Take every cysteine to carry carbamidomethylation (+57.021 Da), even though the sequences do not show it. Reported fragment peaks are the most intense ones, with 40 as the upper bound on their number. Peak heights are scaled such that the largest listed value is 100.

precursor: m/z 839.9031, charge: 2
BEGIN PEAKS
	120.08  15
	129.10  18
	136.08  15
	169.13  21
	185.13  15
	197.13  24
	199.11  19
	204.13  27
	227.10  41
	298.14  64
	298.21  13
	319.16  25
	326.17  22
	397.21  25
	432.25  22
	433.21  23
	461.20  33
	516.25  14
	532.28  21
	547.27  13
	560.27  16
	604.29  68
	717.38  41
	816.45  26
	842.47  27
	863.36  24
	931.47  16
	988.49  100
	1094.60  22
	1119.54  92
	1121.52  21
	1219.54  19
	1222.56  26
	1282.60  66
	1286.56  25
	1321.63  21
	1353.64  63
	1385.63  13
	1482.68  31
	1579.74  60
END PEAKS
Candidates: {"VPEAYMGDVIGDIN(+0.98)GK": "confident"}
Calculated mass: 1677.7920 Da
Precursor mass error: -0.2 ppm
Share of listed intensity explained: 80%
Backbone bonds with an ion: 14 of 15
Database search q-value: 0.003
Neutral mass: 1677.792 Da
Stretches of unproven order: G15-K16
Peak identities: 129.10: y1-H2O | 136.08: imm(Y) | 169.13: a2 | 197.13: b2 | 199.11: int(PE-CO) | 204.13: y2 | 227.10: int(PE) | 298.14: int(PEA) | 319.16: y3 | 326.17: b3 | 397.21: b4 | 432.25: y4 | 461.20: int(PEAY) | 532.28: a5 | 547.27: y5 | 560.27: b5 | 604.29: y6 | 717.38: y7 | 816.45: y8 | 863.36: b8 | 931.47: y9 | 988.49: y10 | 1119.54: y11 | 1282.60: y12 | 1353.64: y13 | 1482.68: y14 | 1579.74: y15

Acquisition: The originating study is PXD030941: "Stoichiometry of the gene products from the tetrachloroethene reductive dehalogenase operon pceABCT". Digestion was done with trypsin. MS instrument: Orbitrap Exploris 480.